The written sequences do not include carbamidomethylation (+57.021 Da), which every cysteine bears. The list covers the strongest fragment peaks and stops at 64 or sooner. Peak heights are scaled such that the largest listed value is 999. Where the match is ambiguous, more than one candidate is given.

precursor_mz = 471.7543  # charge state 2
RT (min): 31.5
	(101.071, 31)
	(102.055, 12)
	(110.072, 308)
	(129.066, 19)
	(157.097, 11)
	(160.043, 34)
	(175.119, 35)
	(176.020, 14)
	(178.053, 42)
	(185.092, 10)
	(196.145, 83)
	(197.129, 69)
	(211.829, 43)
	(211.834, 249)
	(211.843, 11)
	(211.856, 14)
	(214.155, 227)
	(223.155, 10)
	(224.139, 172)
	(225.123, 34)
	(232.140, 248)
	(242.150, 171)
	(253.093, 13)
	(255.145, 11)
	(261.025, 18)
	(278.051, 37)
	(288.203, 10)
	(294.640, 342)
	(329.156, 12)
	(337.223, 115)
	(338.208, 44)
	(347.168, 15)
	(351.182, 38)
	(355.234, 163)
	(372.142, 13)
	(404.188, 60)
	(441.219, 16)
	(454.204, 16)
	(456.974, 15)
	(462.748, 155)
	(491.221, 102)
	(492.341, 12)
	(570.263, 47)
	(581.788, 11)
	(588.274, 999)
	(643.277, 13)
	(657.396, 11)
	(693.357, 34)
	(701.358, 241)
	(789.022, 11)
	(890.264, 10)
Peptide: QLLPSGN(+0.98)GR
Confidence in the match: 0.99
Close rivals: none found
Modifications: deamidation on N7
Formula: C39H67N13O14
Calculated mass: 941.4930 Da
Intensity explained: 75%
Cleavages seen: 7 of 8
Source protein: Activity-dependent neuroprotector homeobox protein (ADNP, Q9H2P0)
Protein's organism: Homo sapiens
Measured neutral mass: 941.494 Da
Residues whose order the peaks leave open: Q1-L2
Interpreted peaks:
101.071: a_1
157.097: internal PS-CO
175.119: y_1
185.092: internal PS
214.155: a_2
224.139: b_2-H2O
225.123: b_2-NH3
232.140: y_2
242.150: b_2
294.640: y_6++
329.156: y_3-H2O
337.223: b_3-H2O
338.208: b_3-NH3
347.168: y_3
351.182: y_7++
355.234: b_3
404.188: y_4
462.748: parent-H2O++
491.221: y_5
570.263: y_6-H2O
588.274: y_6
693.357: b_7-H2O
701.358: y_7

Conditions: Organism(s): Homo sapiens. Sample conditions: strain: U2OS; material: cells; extract: SUMO-modified peptides enriched; method: Q Exactive HF, fractionated; fraction: fraction 1. Proteins were proteolysed with trypsin. The method of fragmentation was HCD.